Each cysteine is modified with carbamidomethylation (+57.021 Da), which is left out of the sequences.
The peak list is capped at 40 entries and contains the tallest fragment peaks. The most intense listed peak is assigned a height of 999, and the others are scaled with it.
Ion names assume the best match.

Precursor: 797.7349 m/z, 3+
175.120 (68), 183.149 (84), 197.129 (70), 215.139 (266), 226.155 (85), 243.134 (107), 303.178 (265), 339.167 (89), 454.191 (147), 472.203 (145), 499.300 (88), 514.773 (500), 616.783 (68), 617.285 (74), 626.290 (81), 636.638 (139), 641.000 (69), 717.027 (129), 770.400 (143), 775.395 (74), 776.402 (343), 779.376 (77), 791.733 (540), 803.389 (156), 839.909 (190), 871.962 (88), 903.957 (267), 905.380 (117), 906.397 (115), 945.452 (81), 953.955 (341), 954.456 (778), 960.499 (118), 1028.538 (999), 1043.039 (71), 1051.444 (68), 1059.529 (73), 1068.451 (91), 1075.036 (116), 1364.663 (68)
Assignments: 175.120 is y1 +R, 303.178 is y2 +Q, 803.389 is y6, 1028.538 is y8 +PK, 514.773 is y8(2+), 775.395 is y12(2+), 839.909 is y13(2+) +E, 903.957 is y14(2+) +K, 960.499 is y15(2+) +L, 1075.036 is y17(2+) +ND, 717.027 is y17(3+), 243.134 is b2 +EL, 472.203 is b4 +ND, 871.962 is y14-CH4SO(2+), 1043.039 is y17-CH4SO(2+), 339.167 is b3-H2O, 454.191 is b4-H2O, 616.783 is b10-H2O(2+), 215.139 is a2, 776.402 is parent-CH4SO(3+), 791.733 is parent-H2O(3+), 226.155 is internal-PK, 617.285 is b10-H2O(2+) M+1
Possible sequences:
1. ELNDLKEFNM[+15.9949]IPKEELEQR | 99%
Modifications: oxidation on M10 | Calculated mass: 2390.1788 Da | Precursor error: +1.7 ppm | Share of listed intensity explained: 66% | Backbone bonds with an ion: 9 of 18 | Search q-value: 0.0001 | Neutral mass: 2390.183 Da | Residues whose order the peaks leave open: E1-L2, N3-D4, F8-I11, P12-K13, E14-E17

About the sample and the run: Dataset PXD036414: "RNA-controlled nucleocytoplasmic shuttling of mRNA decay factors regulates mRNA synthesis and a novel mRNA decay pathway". This one is from Saccharomyces cerevisiae. Conditions of this sample: treatment: anti-FLAG pull-down (bait Xrn1-FLAG); extract: SDS-PAGE in-gel tryptic digest. The enzyme used for digestion was trypsin. The fragmentation method was HCD, and the measurements were made on Q Exactive.